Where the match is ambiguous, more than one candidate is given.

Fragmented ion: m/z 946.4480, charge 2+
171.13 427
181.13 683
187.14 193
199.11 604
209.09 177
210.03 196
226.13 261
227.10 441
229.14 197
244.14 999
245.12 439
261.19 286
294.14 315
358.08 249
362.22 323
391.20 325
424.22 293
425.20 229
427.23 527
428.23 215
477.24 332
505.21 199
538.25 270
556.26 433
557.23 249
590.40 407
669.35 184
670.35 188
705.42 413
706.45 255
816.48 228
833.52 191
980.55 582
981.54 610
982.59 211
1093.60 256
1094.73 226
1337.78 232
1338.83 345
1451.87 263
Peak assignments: 226.13 = b2-H2O, 227.10 = b2-NH3, 244.14 = b2, 261.19 = y2, 362.22 = y3, 424.22 = b4-H2O, 477.24 = y4, 538.25 = b5-NH3, 590.40 = y5, 669.35 = y11(2+), 670.35 = b6, 705.42 = y6, 833.52 = y7, 980.55 = y8, 1093.60 = y9, 1337.78 = y11
Suggested sequence: DQPTIDEIFQDLDTNK
Estimated probability: 99%
PTMs: none; Calculated monoisotopic mass: 1890.8847 Da; Error: -1.7 ppm; Bond coverage: 11 of 15; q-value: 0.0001; Order not fixed by the main ion series: D1-Q2, P3-I5, N15-K16

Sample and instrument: Proteins were proteolysed with trypsin. Fragmentation technique: HCD. Fragment masses are of low resolution, good to about 0.5 m/z.